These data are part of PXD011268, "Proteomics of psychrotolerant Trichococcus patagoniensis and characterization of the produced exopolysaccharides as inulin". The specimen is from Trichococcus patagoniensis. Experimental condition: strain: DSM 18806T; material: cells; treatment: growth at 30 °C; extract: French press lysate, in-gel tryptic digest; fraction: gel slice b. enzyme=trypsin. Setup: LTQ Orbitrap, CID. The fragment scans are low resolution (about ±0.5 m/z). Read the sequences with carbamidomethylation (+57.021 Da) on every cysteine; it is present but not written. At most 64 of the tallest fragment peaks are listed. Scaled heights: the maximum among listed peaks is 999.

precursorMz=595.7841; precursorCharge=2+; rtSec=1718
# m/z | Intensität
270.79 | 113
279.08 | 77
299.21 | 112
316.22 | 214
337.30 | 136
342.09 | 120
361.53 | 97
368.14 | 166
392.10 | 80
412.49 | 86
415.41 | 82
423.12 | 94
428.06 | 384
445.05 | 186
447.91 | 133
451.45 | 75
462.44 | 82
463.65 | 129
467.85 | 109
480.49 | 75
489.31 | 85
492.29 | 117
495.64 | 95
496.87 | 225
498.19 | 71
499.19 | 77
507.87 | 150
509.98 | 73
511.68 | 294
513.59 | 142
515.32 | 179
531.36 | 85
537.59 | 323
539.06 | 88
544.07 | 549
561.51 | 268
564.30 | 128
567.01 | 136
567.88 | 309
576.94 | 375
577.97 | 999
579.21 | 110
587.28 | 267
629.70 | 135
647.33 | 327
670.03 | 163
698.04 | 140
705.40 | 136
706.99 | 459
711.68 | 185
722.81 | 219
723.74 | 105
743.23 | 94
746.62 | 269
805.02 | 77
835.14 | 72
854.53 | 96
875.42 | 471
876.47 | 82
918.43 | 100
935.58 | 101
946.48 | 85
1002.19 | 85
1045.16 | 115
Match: WEEVAQSWR
P(correct): 0.95
Modified residues: none | Molecular formula: C54H75N15O16 | Matched intensity: 17% | Bond coverage: 4 of 8 | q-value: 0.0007 | Source protein: Glucose-6-phosphate 1-dehydrogenase (zwf, A0A2T5IIY8) | Precursor neutral mass: 1189.554 Da | Residues whose order the peaks leave open: W1-E2, A5-Q6, S7-R9
Annotation:
316.22,b2
445.05,b3
544.07,b4
647.33,y5
743.23,b6
875.42,y7
876.47,y7+i